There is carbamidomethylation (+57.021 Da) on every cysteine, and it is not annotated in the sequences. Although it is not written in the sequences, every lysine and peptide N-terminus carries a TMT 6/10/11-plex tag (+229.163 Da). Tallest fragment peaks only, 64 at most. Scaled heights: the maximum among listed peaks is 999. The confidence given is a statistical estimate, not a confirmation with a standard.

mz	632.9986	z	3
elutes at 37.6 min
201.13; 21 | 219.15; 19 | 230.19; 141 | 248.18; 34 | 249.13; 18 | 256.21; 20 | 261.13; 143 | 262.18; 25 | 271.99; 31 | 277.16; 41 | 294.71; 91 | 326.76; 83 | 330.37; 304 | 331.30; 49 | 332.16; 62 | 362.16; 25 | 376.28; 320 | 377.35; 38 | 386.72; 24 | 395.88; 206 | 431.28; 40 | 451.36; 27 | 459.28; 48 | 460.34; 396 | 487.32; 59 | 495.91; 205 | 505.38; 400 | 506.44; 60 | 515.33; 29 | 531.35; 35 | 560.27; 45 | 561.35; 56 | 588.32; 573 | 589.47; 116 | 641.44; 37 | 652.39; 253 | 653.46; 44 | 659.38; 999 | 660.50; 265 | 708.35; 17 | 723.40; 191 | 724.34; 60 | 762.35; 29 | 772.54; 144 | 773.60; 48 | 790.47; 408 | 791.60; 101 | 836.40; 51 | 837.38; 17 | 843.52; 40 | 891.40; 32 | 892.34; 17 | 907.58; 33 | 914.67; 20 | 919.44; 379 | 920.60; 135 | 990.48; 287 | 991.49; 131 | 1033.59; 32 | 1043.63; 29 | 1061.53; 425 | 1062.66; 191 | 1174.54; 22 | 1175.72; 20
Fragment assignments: 659.38 is b4; 588.32 is b3; 1061.53 is b8; 790.47 is b5; 505.38 is y2; 460.34 is b6++; 919.44 is b6; 376.28 is y1; 330.37 is b4++; 990.48 is b7; 660.50 is b4 isotope; 652.39 is y3; 395.88 is b5++; 495.91 is b7++; 723.40 is y4; 1062.66 is b8 isotope; 230.19 is b2++; 920.60 is b6 isotope; 991.49 is b7 isotope; 589.47 is b3 isotope; 791.60 is b5 isotope; 294.71 is b3++; 326.76 is y3++; 506.44 is y2 isotope; 724.34 is y4 isotope; 836.40 is y5; 459.28 is b2; 560.27 is a3; 653.46 is y3 isotope; 431.28 is a2; 377.35 is y1 isotope; 641.44 is b4-H2O; 531.35 is b8++; 907.58 is y6; 451.36 is b6-H2O++; 1174.54 is b9; 1175.72 is b9 isotope; 837.38 is y5 isotope
Best candidate: TQEAMEAALAM(ox)EK
Est. probability: 0.99
Bonds covered: 11 of 12
Order taken from the database: T1-Q2

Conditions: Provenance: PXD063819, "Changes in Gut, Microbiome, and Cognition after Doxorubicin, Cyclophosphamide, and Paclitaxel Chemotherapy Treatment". This one is from Mus musculus. Protein cleavage by trypsin. The experiment used Orbitrap Eclipse as its mass spectrometer. Fragments were measured at unit resolution, so match them within 0.5 m/z.